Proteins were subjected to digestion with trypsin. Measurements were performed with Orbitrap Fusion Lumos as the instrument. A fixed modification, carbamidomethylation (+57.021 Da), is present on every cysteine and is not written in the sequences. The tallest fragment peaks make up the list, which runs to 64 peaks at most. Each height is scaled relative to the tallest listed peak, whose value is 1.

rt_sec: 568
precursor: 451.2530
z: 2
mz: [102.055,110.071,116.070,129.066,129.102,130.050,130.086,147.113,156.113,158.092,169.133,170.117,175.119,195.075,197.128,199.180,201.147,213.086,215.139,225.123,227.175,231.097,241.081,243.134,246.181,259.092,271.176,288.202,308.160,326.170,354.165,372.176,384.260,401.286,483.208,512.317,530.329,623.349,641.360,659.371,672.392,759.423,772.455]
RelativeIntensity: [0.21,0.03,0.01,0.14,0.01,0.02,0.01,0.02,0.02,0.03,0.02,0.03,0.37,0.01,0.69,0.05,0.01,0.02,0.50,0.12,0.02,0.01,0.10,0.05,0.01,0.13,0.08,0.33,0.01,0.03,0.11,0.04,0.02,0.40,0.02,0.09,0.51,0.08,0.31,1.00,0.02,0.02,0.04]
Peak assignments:
175.12  y1 +R
288.20  y2 +L
401.29  y3 +L
530.33  y4 +E
659.37  y5 +E
772.46  y6 +I
243.13  b2 +EI
372.18  b3 +E
158.09  y1-NH3
271.18  y2-NH3
384.26  y3-NH3
512.32  y4-H2O
641.36  y5-H2O
225.12  b2-H2O
354.17  b3-H2O
483.21  b4-H2O
102.06  a1
215.14  a2
199.18  internal-LL-CO
227.18  internal-LL
231.10  internal-EE-CO
241.08  internal-EE-H2O
259.09  internal-EE
Peptide matches:
1. EIEELLR (0.80)
2. ELEELLR (0.20)
The sequence fits with Ile and with Leu.
Measured neutral mass: 900.491 Da